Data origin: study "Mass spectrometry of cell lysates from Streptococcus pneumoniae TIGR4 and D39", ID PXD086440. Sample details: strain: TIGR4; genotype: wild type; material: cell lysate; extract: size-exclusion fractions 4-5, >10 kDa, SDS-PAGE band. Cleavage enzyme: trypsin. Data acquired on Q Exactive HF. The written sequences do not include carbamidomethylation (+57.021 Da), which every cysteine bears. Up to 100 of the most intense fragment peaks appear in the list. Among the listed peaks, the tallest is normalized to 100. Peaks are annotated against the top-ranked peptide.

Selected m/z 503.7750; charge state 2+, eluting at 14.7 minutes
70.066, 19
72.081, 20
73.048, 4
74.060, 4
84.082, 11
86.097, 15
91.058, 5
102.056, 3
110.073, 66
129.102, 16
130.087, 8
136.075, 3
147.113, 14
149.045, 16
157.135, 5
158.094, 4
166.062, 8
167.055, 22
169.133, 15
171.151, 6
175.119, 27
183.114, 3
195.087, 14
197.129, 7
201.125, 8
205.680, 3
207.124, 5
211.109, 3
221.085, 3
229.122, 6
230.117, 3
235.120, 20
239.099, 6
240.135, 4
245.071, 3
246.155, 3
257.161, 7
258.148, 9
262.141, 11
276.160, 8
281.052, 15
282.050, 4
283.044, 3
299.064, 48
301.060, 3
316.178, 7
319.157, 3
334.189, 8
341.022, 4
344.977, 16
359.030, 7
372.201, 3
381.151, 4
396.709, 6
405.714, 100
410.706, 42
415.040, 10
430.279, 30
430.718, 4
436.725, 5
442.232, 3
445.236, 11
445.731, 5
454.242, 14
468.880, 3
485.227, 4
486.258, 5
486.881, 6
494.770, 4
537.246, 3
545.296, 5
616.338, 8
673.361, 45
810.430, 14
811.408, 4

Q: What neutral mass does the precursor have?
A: Evaluating 2 × (m/z − 1.00728) gives 1005.535 Da.

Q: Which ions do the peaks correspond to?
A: 70.07 is P immonium, 72.08 is V immonium, 110.07 is H immonium, 158.09 is y_1-NH3, 169.13 is a_2, 175.12 is y_1, 195.09 is internal-HG, 197.13 is b_2, 207.12 is internal-PH-CO, 235.12 is internal-PH, 257.16 is y_2-NH3, 316.18 is b_3-H2O, 334.19 is b_3, 381.15 is internal-HGAD, 396.71 is y_8-H2O++, 405.71 is y_8++, 430.28 is y_4, 445.24 is y_9-H2O++, 445.73 is y_9-NH3++, 454.24 is y_9++, 494.77 is precursor-H2O++, 545.30 is y_5, 616.34 is y_6, 673.36 is y_7, 810.43 is y_8

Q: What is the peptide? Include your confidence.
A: VPHGADGVVR
Estimated confidence: high, 99%
Alternatives: nothing close

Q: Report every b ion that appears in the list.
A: b2 and b3.

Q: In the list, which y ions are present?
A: y1, y4, y5, y6, y7, y8 and y9.